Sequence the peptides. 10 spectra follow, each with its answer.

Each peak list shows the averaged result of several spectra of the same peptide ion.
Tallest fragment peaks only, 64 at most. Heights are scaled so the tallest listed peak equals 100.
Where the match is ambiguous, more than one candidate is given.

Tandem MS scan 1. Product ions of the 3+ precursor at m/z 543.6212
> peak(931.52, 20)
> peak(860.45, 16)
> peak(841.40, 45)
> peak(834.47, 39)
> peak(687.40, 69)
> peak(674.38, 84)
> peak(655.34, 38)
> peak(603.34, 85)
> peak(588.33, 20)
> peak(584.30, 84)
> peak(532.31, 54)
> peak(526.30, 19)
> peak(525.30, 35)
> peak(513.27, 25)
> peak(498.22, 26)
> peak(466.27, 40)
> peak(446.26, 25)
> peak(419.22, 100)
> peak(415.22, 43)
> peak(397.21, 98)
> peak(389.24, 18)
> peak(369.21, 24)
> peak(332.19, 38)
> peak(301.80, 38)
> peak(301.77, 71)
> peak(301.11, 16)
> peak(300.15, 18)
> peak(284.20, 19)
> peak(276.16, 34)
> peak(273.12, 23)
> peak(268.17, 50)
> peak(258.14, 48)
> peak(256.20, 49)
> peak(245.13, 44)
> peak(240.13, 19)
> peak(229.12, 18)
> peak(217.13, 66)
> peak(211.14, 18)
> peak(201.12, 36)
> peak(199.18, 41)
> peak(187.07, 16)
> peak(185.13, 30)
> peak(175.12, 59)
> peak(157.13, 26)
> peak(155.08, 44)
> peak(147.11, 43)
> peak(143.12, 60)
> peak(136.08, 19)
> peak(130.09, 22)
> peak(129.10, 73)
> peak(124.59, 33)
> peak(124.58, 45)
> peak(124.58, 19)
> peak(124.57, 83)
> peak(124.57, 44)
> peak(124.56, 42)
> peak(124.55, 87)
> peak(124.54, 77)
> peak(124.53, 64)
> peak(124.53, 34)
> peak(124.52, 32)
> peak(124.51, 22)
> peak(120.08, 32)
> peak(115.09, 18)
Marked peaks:
* 147.11 = y1
* 332.19 = y3
* 419.22 = y4
* 532.31 = y5
* 603.34 = y6
* 674.38 = y7
* 129.10 = y1-H2O
* 130.09 = y1-NH3
* 258.14 = y2-NH3
Sequence: [Carboxymethyl]-LLDNAAADLAAISGQK, 90%
Monoisotopic mass: 1627.8417 Da
Bonds covered: 6 of 15
Organism: Escherichia coli

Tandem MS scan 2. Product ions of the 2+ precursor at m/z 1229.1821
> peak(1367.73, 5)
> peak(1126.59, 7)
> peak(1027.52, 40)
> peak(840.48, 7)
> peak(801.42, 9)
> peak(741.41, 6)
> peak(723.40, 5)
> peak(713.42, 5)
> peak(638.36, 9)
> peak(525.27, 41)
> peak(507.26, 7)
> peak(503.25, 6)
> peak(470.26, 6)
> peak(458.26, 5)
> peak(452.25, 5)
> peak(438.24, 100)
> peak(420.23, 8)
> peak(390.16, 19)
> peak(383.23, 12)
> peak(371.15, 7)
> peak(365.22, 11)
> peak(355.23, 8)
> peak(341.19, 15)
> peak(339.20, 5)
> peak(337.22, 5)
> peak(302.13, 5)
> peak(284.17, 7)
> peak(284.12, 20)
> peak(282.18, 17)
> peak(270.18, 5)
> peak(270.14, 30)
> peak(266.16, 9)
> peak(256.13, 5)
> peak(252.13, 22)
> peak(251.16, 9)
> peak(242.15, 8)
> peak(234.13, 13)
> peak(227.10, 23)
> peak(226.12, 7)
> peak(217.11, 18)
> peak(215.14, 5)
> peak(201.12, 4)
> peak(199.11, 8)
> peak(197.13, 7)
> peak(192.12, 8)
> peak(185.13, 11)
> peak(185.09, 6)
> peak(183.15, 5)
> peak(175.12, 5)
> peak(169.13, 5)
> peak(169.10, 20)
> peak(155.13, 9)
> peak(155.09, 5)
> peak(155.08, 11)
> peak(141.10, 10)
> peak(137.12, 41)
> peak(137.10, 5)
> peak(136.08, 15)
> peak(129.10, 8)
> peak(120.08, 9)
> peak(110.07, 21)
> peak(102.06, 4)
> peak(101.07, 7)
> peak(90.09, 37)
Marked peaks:
* 155.13 = y1
* 284.17 = y2
* 341.19 = y3
* 438.24 = y4
* 525.27 = y5
* 638.36 = y6
* 801.42 = y7
* 1027.52 = y9
* 1126.59 = y10
* 1367.73 = y12
* 251.16 = b2
* 137.12 = y1-H2O
* 266.16 = y2-H2O
* 420.23 = y4-H2O
* 507.26 = y5-H2O
* 234.13 = b2-NH3
* 252.13 = int. PAT-H2O
* 270.14 = int. PAT
* 270.18 = int. GLV
* 284.12 = int. PGE
* 371.15 = int. SPGE
* 383.23 = int. PATL
* 390.16 = int. PEY
* 470.26 = int. PATLS
* 503.25 = int. PEYL
* 101.07 = immonium Q
* 102.06 = immonium E
* 136.08 = immonium Y
Sequence: NK[Label:13C(6)15N(2)]PATLSTGLVIQVPEYLSPGEK[Label:13C(6)15N(2)], 99%
Monoisotopic mass: 2456.3497 Da
Bonds covered: 11 of 22
Organism: Escherichia coli

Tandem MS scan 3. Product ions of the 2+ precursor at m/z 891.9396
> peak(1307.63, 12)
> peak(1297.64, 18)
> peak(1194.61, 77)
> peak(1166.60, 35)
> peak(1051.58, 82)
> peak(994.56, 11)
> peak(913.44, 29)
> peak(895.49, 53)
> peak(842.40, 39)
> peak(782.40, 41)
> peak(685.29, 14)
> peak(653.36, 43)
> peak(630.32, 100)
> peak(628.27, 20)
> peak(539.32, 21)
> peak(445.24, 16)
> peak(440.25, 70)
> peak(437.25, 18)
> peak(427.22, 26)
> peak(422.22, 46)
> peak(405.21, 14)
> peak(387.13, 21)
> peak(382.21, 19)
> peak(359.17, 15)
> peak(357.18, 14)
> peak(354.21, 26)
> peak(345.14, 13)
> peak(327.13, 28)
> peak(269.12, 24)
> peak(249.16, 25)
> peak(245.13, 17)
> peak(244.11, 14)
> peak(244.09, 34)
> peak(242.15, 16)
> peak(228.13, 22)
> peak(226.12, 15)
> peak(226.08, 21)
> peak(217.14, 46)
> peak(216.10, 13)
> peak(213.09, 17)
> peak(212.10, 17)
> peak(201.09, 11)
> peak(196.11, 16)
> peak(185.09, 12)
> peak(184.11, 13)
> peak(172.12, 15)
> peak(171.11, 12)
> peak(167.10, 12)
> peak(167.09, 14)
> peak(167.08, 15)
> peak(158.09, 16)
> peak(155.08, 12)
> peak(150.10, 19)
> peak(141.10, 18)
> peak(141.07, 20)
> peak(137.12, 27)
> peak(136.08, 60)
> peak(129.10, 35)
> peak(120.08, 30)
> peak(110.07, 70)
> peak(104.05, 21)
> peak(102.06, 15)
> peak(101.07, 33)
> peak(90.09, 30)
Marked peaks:
* 445.24 = y3
* 630.32 = y5
* 842.40 = y7
* 913.44 = y8
* 1194.61 = y11
* 245.13 = b2
* 359.17 = b3
* 217.14 = a2
* 327.13 = int. NET-H2O
* 345.14 = int. NET
* 357.18 = int. LNE
* 101.07 = immonium Q
* 102.06 = immonium E
* 104.05 = immonium M
* 136.08 = immonium Y
Sequence: MLNETPALAPDGQPYR[Label:13C(6)15N(4)], 90%
Monoisotopic mass: 1781.8646 Da
Bonds covered: 7 of 15
Organism: Escherichia coli

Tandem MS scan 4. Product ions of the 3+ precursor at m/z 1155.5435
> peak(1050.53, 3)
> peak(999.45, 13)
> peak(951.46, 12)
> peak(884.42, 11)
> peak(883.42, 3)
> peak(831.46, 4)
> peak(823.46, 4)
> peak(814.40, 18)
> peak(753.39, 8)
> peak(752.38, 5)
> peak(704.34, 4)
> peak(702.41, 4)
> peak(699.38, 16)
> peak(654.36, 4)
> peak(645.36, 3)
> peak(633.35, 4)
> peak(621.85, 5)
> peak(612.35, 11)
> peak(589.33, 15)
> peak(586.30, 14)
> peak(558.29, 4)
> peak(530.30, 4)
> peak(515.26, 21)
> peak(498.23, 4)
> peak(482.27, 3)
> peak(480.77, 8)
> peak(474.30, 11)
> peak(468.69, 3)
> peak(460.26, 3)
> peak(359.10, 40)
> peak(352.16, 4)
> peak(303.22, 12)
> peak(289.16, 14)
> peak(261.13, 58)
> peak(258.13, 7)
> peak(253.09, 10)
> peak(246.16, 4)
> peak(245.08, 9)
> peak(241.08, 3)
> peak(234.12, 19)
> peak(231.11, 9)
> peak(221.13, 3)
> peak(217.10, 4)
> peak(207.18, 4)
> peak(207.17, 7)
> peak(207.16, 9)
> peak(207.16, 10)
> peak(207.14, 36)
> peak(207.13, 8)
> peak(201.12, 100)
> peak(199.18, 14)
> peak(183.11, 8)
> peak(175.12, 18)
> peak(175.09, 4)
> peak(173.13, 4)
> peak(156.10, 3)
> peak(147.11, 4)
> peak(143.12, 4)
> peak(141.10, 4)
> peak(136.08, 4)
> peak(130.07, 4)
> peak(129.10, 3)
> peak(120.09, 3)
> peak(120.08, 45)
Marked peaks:
* 175.12 = y1
* 289.16 = y2
* 515.26 = y4
* 258.13 = y4 2+
* 586.30 = y5
* 699.38 = y6
* 814.40 = y7
* 951.46 = y8
* 1050.53 = y9
* 704.34 = y12 2+
* 498.23 = y4-NH3
* 241.08 = b2-H2O
* 352.16 = int. VHD
* 120.08 = immonium F
Sequence: EEVLPGVELDAAAFWH[Phospho]NVDEIVHDLAPENR, 90%
Monoisotopic mass: 3463.6086 Da
Bonds covered: 9 of 29

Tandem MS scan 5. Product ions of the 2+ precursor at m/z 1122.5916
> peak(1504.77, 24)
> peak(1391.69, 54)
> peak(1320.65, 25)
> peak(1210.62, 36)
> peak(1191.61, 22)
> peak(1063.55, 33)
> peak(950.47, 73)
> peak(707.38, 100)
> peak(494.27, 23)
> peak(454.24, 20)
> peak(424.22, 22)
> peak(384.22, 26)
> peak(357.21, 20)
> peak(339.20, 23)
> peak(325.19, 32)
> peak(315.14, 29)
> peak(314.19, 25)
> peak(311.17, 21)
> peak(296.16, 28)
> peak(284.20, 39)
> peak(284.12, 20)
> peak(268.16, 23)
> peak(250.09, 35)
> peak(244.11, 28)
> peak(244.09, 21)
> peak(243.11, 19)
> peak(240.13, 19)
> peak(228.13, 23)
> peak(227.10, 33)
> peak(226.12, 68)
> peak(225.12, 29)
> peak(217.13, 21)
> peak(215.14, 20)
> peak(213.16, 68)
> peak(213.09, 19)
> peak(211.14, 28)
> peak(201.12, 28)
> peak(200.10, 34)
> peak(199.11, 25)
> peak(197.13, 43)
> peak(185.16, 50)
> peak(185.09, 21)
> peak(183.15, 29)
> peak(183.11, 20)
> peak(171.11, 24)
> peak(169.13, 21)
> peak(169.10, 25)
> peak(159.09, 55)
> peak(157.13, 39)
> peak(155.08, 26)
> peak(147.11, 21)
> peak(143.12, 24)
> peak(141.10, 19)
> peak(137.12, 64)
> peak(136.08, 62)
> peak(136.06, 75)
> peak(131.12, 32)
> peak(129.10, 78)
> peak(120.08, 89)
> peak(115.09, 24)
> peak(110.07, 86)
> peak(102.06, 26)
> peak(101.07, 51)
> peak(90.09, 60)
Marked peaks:
* 357.21 = y3
* 494.27 = y4
* 707.38 = y6
* 950.47 = y9
* 1063.55 = y10
* 1191.61 = y11
* 1320.65 = y12
* 1391.69 = y13
* 1504.77 = y14
* 268.16 = y2-H2O
* 339.20 = y3-H2O
* 225.12 = b2-NH3
* 296.16 = b3-NH3
* 244.09 = int. GAD
* 315.14 = int. AGW
* 384.22 = int. QALA
* 101.07 = immonium Q
* 102.06 = immonium E
* 110.07 = immonium H
* 159.09 = immonium W
Sequence: IQALAGWIAEQIGADVNHATR[Label:13C(6)15N(4)], 90%
Monoisotopic mass: 2243.1686 Da
Bonds covered: 9 of 20
Organism: Escherichia coli

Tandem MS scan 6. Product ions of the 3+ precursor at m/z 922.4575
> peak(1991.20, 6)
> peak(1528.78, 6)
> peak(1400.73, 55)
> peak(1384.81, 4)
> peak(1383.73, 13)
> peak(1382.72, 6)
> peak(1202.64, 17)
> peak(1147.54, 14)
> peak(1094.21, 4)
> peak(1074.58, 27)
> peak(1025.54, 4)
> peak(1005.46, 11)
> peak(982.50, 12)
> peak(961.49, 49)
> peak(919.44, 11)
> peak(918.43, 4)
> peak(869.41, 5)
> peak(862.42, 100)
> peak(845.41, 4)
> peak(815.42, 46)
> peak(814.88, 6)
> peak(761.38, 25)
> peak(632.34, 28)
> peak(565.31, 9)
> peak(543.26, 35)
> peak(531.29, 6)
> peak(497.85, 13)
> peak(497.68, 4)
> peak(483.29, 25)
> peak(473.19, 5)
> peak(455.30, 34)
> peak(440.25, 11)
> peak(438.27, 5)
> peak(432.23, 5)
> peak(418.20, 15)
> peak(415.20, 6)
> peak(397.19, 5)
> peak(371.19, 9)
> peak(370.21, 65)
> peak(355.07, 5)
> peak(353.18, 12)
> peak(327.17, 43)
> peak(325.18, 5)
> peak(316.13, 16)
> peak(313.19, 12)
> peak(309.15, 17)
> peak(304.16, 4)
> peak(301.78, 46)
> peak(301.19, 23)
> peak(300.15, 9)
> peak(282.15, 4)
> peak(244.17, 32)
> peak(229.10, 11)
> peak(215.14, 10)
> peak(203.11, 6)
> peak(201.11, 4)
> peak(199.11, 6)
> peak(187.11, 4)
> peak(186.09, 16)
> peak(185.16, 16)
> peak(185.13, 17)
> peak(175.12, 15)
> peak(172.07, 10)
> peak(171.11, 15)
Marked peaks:
* 175.12 = y1
* 304.16 = y2
* 418.20 = y3
* 531.29 = y4
* 632.34 = y5
* 761.38 = y6
* 862.42 = y7
* 961.49 = y8
* 1074.58 = y9
* 1202.64 = y10
* 1400.73 = y12
* 1528.78 = y13
* 1382.72 = y12-H2O
* 309.15 = int. QPT-H2O
* 313.19 = int. AIQ
* 325.18 = int. VQP
* 327.17 = int. QPT
* 370.21 = int. AIQG
* 415.20 = int. GLPM[Oxidation]
* 440.25 = int. PTQL
Sequence: PFAIQGLPM[Oxidation]S[Phospho]VQPTQLVTETLNER, 99%
Monoisotopic mass: 2764.3507 Da
Bonds covered: 12 of 23
Organism: Escherichia coli

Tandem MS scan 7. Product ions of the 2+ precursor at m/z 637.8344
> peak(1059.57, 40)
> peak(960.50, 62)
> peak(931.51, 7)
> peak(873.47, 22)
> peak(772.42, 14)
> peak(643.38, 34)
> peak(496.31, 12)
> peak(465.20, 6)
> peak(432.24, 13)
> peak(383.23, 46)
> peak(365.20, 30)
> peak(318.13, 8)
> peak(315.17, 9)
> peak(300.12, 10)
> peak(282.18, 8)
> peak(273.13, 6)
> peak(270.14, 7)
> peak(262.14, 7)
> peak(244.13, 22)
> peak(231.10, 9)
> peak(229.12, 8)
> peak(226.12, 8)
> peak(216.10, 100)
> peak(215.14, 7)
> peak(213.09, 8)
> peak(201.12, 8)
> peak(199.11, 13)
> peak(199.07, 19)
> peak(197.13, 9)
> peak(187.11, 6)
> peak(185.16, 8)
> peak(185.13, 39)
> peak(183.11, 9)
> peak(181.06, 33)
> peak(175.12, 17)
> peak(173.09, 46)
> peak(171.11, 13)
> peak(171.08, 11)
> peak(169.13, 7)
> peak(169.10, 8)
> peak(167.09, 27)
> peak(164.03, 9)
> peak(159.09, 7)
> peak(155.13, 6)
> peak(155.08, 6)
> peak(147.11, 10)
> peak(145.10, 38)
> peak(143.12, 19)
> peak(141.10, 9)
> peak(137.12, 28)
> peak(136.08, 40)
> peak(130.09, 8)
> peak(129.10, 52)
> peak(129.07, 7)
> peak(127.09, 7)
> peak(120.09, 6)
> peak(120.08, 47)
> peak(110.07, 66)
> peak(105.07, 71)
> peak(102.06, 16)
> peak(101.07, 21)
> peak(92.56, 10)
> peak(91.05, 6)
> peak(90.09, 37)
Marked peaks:
* 185.13 = y1
* 383.23 = y3
* 496.31 = y4
* 643.38 = y5
* 772.42 = y6
* 873.47 = y7
* 960.50 = y8
* 1059.57 = y9
* 216.10 = b2
* 315.17 = b3
* 199.07 = b2-NH3
* 300.12 = int. STE-H2O
* 318.13 = int. STE
* 465.20 = int. STEF
* 101.07 = immonium Q
* 102.06 = immonium E
* 120.08 = immonium F
Sequence: SQVSTEFIPTR[Label:13C(6)15N(4)], 99%
Monoisotopic mass: 1273.6542 Da
Bonds covered: 8 of 10
Organism: Escherichia coli

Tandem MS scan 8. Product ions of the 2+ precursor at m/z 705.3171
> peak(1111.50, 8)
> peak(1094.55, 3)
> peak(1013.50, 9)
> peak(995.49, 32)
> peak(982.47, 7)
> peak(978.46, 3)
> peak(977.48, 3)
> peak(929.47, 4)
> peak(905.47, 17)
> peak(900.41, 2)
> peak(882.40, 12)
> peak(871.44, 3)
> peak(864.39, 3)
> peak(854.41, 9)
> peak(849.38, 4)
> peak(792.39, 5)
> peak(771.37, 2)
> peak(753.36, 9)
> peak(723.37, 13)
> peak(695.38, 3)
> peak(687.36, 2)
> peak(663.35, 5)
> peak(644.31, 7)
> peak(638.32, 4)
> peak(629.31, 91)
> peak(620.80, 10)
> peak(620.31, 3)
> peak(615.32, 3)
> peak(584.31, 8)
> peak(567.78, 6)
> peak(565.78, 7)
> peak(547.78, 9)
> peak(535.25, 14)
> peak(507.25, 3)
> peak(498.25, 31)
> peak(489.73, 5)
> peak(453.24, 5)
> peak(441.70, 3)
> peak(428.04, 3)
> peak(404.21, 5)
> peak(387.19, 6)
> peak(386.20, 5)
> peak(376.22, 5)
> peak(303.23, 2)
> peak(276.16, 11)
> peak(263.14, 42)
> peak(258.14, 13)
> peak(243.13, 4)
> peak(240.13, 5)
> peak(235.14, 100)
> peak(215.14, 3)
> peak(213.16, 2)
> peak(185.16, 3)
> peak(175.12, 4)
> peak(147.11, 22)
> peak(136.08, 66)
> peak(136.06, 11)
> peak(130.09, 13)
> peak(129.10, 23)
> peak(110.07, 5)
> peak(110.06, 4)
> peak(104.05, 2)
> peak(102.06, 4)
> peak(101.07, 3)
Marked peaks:
* 147.11 = y1
* 276.16 = y2
* 404.21 = y3
* 535.25 = y4
* 663.35 = y5
* 792.39 = y6
* 905.47 = y7
* 453.24 = y7 2+
* 129.10 = y1-H2O
* 130.09 = y1-NH3
* 258.14 = y2-H2O
* 386.20 = y3-H2O
* 387.19 = y3-NH3
* 101.07 = immonium Q
* 102.06 = immonium E
* 104.05 = immonium M
* 136.08 = immonium Y
Sequence: [Hex]-Y[Phospho]VLEKMQEK, 99%
Monoisotopic mass: 1408.6197 Da
Bonds covered: 7 of 8
Organism: Escherichia coli

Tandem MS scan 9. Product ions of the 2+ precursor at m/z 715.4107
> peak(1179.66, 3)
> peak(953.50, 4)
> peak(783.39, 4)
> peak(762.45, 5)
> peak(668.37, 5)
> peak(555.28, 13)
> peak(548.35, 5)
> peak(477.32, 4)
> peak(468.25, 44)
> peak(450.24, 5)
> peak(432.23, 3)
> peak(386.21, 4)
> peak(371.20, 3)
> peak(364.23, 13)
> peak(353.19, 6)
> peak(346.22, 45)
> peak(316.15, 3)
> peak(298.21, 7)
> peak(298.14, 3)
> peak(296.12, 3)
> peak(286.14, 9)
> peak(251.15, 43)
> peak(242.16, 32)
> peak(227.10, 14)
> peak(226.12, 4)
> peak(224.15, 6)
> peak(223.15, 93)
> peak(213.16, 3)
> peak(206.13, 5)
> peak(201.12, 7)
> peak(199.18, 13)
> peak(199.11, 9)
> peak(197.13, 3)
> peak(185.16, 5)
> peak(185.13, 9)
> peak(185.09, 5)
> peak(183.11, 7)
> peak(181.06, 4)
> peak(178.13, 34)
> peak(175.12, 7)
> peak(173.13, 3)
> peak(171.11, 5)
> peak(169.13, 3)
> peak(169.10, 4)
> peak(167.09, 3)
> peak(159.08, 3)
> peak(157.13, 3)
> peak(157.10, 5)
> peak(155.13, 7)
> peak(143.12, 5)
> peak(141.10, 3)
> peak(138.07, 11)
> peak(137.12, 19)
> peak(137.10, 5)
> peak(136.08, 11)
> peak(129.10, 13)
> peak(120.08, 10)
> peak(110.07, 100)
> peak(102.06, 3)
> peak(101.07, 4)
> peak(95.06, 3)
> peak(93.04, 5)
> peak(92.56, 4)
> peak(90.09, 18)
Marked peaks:
* 155.13 = y1
* 242.16 = y2
* 371.20 = y3
* 468.25 = y4
* 555.28 = y5
* 668.37 = y6
* 783.39 = y7
* 953.50 = y9
* 1179.66 = y11
* 251.15 = b2
* 364.23 = b3
* 477.32 = b4
* 548.35 = b5
* 762.45 = b7
* 137.12 = y1-H2O
* 224.15 = y2-H2O
* 353.19 = y3-H2O
* 450.24 = y4-H2O
* 346.22 = b3-H2O
* 223.15 = a2
* 143.12 = int. AV-CO
* 157.10 = int. SP-CO
* 157.13 = int. IA-CO
* 171.11 = int. AV
* 173.13 = int. LS-CO
* 183.11 = int. LS-H2O
* 185.09 = int. SP
* 185.13 = int. IA
* 199.11 = int. PE-CO
* 201.12 = int. LS
* 227.10 = int. PE
* 286.14 = int. AVD
* 298.14 = int. DLS-H2O
* 298.21 = int. LIA
* 316.15 = int. DLS
* 102.06 = immonium E
* 110.07 = immonium H
Sequence: HILIAVDLSPESK[Label:13C(6)15N(2)], 99%
Monoisotopic mass: 1428.8068 Da
Bonds covered: 11 of 12
Organism: Escherichia coli

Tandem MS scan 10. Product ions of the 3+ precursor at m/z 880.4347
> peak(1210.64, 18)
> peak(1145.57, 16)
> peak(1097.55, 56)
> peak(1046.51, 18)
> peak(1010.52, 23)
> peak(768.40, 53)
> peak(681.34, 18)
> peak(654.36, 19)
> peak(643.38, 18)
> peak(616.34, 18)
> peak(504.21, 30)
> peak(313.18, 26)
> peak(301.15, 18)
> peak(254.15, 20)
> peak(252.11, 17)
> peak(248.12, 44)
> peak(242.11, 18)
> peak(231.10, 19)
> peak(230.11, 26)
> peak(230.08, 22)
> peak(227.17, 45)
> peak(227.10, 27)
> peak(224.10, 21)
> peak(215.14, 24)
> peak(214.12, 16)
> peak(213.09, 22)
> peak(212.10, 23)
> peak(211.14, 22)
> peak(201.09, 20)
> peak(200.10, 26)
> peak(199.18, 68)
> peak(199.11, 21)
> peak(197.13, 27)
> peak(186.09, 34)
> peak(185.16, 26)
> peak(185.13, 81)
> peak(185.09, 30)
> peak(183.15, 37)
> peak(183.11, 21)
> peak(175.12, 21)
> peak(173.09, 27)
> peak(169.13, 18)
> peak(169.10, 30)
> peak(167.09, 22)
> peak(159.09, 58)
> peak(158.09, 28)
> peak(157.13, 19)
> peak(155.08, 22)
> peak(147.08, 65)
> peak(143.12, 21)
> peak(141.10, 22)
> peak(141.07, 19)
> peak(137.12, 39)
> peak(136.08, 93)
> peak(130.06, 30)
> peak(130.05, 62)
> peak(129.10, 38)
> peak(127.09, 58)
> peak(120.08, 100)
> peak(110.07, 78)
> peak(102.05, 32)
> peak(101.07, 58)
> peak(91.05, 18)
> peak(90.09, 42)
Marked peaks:
* 185.13 = y1
* 313.18 = y2
* 654.36 = y5
* 768.40 = y6
* 1010.52 = y8
* 1097.55 = y9
* 1210.64 = y10
* 186.09 = b2
* 158.09 = a2
* 101.07 = immonium Q
* 102.05 = immonium E
Sequence: NANDGISVAQTTEGALSEINNNLQR[Label:13C(6)15N(4)], 90%
Monoisotopic mass: 2638.2822 Da
Bonds covered: 8 of 24
Organism: Escherichia coli

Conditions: Sample: Escherichia coli. Note that fragmentation was by HCD.